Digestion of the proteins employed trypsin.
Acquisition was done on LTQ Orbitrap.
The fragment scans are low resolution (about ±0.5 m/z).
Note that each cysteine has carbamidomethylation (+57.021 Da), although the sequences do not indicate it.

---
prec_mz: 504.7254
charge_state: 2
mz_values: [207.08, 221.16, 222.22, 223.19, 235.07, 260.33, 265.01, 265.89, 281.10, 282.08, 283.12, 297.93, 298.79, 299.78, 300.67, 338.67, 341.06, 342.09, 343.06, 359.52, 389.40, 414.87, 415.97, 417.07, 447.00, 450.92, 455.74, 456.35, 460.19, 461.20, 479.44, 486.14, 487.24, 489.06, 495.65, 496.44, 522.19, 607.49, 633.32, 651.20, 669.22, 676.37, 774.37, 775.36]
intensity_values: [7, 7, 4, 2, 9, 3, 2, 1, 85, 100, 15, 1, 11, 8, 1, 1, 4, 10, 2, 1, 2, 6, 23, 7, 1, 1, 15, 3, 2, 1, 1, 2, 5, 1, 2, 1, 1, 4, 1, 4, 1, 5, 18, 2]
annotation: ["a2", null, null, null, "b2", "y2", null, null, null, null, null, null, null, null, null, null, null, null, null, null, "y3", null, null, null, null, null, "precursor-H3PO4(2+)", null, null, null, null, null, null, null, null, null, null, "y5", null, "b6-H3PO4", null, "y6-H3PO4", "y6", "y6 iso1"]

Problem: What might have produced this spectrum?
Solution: SFS[Phospho]FAELK
Certainty: very high
Alternatives: none

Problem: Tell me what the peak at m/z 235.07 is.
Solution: Peak m/z 235.07 -> b2: the first 2 residues (SF), charge 1+.